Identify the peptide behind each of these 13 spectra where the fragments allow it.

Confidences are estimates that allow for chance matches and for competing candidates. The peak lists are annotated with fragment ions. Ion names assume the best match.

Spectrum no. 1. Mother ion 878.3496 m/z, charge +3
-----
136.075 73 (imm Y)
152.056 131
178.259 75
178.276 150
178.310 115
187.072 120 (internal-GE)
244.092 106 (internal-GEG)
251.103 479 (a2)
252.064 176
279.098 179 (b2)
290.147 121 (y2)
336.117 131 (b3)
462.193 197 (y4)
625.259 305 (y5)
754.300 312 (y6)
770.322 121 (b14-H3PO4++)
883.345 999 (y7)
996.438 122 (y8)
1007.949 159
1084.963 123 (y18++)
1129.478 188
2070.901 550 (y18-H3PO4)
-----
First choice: DYGEGPQFKEDGS(ph)FIEEYGDDR
P(correct): 90%
Competing matches: nothing close
Bonds covered: 9 of 21
Protein: Neuroglian-like (A0A913YNL4)
Protein positions: 1245-1266

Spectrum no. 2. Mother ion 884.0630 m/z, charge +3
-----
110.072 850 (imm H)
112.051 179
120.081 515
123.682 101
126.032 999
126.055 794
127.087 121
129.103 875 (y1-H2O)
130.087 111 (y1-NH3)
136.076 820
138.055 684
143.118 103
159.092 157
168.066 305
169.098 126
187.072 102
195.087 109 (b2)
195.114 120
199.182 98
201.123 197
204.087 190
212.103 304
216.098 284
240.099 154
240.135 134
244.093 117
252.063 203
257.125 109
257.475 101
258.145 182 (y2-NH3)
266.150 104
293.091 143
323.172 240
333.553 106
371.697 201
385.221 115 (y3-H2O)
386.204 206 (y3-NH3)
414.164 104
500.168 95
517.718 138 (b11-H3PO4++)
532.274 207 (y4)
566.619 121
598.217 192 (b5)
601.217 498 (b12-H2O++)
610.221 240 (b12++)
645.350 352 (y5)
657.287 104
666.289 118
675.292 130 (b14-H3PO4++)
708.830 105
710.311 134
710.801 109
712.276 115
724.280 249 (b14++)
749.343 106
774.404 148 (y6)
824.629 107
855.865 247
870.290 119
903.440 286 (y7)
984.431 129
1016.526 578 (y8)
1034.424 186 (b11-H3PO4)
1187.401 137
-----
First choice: HGS(ph)VHSTSSDGSIDSVIEELEQQK picked at isotope +1
P(correct): 65%
Competing matches: HGSVHS(ph)TSSDGSIDSVIEELEQQK picked at isotope +1 (prob. 10%); none of these (prob. 25%)

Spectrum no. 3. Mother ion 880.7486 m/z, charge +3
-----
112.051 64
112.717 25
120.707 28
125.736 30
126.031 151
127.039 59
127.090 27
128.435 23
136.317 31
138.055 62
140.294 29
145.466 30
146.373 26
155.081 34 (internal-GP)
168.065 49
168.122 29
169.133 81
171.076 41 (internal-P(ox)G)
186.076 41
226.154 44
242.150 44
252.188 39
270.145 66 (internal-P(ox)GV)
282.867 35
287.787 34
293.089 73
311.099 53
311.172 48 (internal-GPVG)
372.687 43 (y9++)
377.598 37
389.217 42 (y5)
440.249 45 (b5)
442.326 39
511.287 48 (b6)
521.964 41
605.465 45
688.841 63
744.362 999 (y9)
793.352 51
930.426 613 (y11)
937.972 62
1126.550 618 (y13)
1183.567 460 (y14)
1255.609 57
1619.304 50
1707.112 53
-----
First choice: GLP(ox)GVAGEM(ox)GGAGSVGGAGPVGEP(ox)GGQGGAGK
P(correct): 35%
Competing matches: none of these (prob. 65%)

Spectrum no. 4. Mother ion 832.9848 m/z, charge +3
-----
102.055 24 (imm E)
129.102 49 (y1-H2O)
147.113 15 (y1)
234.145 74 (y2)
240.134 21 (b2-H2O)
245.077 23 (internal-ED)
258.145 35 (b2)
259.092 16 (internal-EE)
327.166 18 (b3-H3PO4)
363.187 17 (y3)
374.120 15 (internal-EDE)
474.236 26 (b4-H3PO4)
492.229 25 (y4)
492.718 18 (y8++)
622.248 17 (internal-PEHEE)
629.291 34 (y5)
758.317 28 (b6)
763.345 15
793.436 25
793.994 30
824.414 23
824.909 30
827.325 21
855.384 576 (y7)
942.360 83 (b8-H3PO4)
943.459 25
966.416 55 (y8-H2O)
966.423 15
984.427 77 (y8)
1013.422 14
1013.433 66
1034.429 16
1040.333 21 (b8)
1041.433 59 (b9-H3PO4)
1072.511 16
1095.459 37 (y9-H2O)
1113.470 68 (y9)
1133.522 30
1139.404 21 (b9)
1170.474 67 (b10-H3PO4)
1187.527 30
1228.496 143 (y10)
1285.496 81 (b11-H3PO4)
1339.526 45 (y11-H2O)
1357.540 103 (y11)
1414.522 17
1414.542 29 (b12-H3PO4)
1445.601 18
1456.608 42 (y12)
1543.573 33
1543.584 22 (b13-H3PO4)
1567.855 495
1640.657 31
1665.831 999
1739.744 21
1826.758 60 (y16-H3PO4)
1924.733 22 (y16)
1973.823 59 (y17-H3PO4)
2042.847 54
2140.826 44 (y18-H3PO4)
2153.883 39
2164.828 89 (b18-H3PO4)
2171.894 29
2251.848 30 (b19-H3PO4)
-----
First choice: KES(ph)FSVS(ph)DVEDEEPEHEESK picked at isotope +1
P(correct): 90%
Competing matches: nothing close
Bonds covered: 14 of 19
Protein: Sodium/calcium exchanger membrane region domain-containing protein (A0A913XSM6)
Protein positions: 351-370

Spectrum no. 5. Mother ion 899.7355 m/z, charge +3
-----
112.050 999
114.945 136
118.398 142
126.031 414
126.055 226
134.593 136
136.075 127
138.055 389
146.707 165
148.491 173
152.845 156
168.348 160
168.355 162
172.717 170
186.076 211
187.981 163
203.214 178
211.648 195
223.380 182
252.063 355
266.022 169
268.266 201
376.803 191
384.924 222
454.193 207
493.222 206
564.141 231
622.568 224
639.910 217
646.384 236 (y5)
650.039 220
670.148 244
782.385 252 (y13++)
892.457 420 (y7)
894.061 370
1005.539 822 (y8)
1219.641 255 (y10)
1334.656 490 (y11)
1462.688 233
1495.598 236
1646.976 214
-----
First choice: RSSS(ph)SSSGMSVTQDDVLMDLETKR picked at isotope +1
P(correct): 15%
Competing matches: RSSSS(ph)SSGMSVTQDDVLMDLETKR picked at isotope +1 (prob. 15%); RS(ph)SSSSSGMSVTQDDVLMDLETKR picked at isotope +1 (prob. 15%); RSS(ph)SSSSGMSVTQDDVLMDLETKR picked at isotope +1 (prob. 15%); none of these (prob. 40%)

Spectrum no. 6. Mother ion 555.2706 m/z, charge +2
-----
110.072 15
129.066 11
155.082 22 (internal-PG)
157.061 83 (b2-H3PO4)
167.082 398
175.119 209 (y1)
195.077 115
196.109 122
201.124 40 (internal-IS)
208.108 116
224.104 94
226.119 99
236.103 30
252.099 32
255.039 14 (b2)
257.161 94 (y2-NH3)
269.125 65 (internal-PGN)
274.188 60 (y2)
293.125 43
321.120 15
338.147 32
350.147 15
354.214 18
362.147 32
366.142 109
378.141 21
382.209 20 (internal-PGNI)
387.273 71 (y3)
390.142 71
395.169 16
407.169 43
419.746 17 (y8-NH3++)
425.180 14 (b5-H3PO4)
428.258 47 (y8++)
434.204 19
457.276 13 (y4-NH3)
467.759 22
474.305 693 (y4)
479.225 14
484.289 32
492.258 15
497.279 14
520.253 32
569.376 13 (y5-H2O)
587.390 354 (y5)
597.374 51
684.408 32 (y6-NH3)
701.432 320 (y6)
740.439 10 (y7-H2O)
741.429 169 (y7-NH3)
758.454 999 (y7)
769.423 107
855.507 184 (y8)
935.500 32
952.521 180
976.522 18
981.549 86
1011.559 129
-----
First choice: SS(ph)PGNISIVR
P(correct): 85%
Competing matches: S(ph)SPGNISIVR (prob. 15%)
Bonds covered: 8 of 9
Protein: Uncharacterized protein (A0A913WWE5)
Protein positions: 2739-2748

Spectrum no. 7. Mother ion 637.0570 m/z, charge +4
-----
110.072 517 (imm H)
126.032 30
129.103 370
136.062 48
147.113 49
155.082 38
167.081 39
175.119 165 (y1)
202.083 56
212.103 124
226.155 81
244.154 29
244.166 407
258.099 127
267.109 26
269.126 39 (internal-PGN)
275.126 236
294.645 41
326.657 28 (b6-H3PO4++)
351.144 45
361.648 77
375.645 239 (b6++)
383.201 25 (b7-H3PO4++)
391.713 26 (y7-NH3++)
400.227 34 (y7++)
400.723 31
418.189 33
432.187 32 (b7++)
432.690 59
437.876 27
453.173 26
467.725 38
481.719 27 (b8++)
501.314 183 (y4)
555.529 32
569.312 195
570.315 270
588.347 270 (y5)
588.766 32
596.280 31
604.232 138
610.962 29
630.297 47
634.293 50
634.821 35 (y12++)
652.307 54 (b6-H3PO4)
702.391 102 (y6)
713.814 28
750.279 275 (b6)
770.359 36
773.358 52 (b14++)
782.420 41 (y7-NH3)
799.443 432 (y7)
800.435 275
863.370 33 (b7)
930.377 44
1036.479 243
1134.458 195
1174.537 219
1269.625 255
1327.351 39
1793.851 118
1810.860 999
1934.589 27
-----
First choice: KT(ph)SSEHIVLN(deam)SPGNSNPNSPTKR
P(correct): 65%
Competing matches: KT(ph)SSEHIVLNSPGN(deam)SNPNSPTKR (prob. 15%); KT(ph)SSEHIVLNSPGNSN(deam)PNSPTKR (prob. 5%); none of these (prob. 15%)

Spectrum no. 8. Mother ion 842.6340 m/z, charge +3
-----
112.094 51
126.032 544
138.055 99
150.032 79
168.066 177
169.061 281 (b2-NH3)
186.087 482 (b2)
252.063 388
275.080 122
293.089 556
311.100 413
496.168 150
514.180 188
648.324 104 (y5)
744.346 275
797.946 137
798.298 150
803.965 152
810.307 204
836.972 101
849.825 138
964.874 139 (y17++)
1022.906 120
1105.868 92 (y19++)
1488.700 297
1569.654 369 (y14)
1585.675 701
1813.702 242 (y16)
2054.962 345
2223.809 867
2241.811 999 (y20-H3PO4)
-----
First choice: GQES(ph)DDDEGDEDSTSTEEEKDK picked at isotope +1
P(correct): 70%
Competing matches: GQESDDDEGDEDSTS(ph)TEEEKDK picked at isotope +1 (prob. 5%); GQESDDDEGDEDS(ph)TSTEEEKDK picked at isotope +1 (prob. 5%); none of these (prob. 20%)

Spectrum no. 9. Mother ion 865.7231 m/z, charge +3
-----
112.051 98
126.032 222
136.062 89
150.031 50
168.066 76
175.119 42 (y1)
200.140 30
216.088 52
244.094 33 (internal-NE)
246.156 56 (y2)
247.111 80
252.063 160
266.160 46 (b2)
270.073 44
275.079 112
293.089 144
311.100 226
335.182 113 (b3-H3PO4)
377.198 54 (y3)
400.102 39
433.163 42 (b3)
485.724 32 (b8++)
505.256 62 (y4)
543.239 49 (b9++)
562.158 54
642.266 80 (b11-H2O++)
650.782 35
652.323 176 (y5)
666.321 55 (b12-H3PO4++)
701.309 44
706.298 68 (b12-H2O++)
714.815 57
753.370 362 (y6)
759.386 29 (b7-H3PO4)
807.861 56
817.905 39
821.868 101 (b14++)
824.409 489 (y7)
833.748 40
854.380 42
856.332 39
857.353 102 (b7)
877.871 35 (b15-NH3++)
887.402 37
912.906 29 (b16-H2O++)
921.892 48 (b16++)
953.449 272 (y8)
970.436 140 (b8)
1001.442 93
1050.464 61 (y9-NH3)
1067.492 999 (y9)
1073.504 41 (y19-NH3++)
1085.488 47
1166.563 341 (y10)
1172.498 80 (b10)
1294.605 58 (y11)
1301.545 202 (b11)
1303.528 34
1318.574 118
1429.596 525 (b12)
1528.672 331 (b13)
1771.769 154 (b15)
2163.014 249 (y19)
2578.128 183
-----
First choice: KHS(ph)PPTEIN(deam)SEQVNEATFQMAR
P(correct): 90%
Competing matches: nothing close
Bonds covered: 17 of 21
Protein: Uncharacterized protein (A0A913X7T1)
Protein positions: 248-269

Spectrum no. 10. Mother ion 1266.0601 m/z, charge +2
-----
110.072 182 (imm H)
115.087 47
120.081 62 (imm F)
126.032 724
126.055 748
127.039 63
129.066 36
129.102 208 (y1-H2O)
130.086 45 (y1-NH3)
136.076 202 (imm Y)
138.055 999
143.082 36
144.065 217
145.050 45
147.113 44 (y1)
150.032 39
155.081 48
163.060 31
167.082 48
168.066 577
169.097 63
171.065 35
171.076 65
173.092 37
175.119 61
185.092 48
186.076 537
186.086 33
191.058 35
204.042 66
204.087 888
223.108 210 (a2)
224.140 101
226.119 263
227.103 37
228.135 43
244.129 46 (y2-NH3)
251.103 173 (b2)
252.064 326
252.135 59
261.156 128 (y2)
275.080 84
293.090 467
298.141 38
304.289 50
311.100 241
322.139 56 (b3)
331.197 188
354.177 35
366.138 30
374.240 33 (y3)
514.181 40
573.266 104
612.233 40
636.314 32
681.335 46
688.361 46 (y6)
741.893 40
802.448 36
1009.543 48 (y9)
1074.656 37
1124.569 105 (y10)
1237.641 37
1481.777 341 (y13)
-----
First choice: SYAT(ph)SVEDDPFIDAHIANELNK picked at isotope +2
P(correct): 55%
Competing matches: SYATS(ph)VEDDPFIDAHIANELNK picked at isotope +2 (prob. 30%); none of these (prob. 15%)

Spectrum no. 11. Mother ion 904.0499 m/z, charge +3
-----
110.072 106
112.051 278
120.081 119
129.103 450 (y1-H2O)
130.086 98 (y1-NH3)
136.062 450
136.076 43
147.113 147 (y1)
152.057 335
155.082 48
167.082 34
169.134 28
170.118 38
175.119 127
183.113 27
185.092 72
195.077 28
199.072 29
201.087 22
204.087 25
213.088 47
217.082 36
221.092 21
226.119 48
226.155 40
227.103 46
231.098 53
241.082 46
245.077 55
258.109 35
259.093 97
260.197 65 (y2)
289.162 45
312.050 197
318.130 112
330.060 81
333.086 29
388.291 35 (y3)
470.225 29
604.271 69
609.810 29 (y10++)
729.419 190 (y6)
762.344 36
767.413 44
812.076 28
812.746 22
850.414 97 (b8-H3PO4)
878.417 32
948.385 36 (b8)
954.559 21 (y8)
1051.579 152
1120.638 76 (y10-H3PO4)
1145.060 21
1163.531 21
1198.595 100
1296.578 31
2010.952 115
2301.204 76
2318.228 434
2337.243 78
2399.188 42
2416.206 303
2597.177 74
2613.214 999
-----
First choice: GQDS(ph)PVRQPS(ph)LS(ph)PS(ph)PKPEDKLK
P(correct): 75%
Competing matches: none of these (prob. 25%)

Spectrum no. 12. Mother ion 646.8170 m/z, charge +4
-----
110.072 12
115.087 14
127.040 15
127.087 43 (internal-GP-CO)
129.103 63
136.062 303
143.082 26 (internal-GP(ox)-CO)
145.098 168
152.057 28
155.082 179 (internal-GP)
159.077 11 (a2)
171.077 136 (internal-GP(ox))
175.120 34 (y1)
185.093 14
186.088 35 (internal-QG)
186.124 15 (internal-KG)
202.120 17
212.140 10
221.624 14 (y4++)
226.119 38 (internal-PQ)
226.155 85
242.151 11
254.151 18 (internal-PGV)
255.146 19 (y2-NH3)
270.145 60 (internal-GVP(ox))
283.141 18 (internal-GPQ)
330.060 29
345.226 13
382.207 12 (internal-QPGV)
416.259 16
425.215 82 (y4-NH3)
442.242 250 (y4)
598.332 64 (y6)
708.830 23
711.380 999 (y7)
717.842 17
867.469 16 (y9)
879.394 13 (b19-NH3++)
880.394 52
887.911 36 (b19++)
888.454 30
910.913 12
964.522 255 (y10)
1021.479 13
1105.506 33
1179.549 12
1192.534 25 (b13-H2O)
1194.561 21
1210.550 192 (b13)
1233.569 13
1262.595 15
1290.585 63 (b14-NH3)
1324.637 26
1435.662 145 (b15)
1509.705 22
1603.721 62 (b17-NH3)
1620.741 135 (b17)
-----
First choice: GEKGP(ox)DGGRGP(ox)P(ox)GPQGQPGVP(ox)GVP(ox)GPR
P(correct): 25%
Competing matches: GEKGPDGGRGP(ox)P(ox)GP(ox)QGQPGVP(ox)GVP(ox)GPR (prob. 5%); GEKGP(ox)DGGRGPP(ox)GP(ox)QGQPGVP(ox)GVP(ox)GPR (prob. 5%); none of these (prob. 65%)

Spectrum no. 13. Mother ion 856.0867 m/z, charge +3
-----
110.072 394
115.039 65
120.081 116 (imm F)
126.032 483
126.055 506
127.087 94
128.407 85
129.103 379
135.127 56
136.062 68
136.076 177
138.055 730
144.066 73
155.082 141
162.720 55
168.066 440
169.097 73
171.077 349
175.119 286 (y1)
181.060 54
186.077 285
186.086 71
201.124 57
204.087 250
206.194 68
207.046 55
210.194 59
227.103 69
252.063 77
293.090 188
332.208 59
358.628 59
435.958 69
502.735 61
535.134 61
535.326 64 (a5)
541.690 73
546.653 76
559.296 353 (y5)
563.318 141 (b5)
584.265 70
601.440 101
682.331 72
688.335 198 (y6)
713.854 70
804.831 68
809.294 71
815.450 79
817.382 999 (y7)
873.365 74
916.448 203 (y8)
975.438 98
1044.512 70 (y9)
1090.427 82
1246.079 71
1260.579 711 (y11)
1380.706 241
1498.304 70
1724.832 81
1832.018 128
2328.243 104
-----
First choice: KSSFIPSETQTVTDQVEEGNNVR picked at isotope +1
P(correct): 90%
Competing matches: nothing close
Bonds covered: 8 of 22
Protein: C-type lectin domain-containing protein (A0A913YS19)
Protein positions: 139-161

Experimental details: The sample originates from Exaiptasia diaphana. Phosphoproteomics of the sea anemone Aiptasia comparing aposymbiotic (symbiont-free) and symbiotic anemones. The proteins underwent trypsin digestion. Charge deconvolution was applied to those fragments whose charge was readable.